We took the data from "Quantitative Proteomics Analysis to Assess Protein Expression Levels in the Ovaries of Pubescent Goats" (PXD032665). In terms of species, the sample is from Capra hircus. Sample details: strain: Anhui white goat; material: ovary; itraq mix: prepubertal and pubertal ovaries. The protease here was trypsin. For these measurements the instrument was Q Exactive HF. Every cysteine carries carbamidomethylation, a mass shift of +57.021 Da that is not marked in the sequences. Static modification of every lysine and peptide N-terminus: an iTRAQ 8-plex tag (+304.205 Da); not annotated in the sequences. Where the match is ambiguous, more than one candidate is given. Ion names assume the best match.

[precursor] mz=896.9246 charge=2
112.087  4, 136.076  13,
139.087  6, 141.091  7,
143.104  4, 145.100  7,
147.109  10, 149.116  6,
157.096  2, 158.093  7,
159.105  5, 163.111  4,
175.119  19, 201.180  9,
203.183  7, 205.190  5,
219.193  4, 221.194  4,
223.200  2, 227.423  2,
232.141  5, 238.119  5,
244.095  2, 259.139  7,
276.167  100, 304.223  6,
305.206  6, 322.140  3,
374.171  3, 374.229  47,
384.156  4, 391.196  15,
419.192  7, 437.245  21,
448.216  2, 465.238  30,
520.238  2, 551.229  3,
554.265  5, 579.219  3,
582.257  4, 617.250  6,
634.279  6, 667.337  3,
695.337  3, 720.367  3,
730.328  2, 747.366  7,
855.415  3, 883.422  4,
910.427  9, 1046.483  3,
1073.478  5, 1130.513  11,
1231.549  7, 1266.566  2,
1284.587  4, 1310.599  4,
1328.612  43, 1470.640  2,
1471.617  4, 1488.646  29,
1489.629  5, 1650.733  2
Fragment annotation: 175.12 -> y1 +R | 276.17 -> y2 +T | 391.20 -> y3 +D | 520.24 -> y4 +E | 634.28 -> y5 +N | 747.37 -> y6 +L | 910.43 -> y7 +Y | 1073.48 -> y8 +Y | 1130.51 -> y9 +G | 1231.55 -> y10 +T | 1328.61 -> y11 +P | 465.24 -> b1 +C | 720.37 -> b4 +PTG | 883.42 -> b5 +Y | 1046.48 -> b6 +Y | 158.09 -> y1-NH3 | 259.14 -> y2-NH3 | 374.17 -> y3-NH3 | 617.25 -> y5-NH3 | 730.33 -> y6-NH3 | 1310.60 -> y11-H2O | 437.25 -> a1 | 244.10 -> int NE | 322.14 -> int TGY | 384.16 -> int GYY | 419.19 -> int PTGY | 554.27 -> int YYLN | 582.26 -> int PTGYY | 695.34 -> int PTGYYL | 112.09 -> imm. R-NH3 | 136.08 -> imm. Y
Sequence: CPTGYYLNEDTR
Reliability: 99%
Modified residues: only the fixed ones
Chemical formula: C70[13C]7H117N20[15N]O26S
Calculated monoisotopic mass: 1791.8405 Da
Precursor error: -3.2 ppm
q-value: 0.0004
Observed mass: 1791.835 Da
Order not shown by the fragments: none